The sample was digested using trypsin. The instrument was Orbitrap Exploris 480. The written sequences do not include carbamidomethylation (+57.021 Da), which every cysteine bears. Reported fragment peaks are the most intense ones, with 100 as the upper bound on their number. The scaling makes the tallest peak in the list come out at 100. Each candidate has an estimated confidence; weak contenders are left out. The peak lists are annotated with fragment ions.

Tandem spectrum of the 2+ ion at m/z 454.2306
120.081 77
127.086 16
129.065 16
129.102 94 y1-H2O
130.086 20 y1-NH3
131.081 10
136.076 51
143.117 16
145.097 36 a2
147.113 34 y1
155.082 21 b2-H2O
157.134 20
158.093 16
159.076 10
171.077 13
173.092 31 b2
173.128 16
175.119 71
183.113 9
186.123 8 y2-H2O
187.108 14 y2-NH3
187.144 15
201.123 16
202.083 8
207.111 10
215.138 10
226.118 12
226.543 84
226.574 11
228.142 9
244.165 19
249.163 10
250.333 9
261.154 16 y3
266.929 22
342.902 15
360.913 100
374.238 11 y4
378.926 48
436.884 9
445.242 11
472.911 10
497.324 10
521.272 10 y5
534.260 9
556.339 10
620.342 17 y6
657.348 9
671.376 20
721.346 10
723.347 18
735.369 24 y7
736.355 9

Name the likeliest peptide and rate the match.
ATDVM(ox)IGGK (very high)

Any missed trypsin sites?
Count: 0.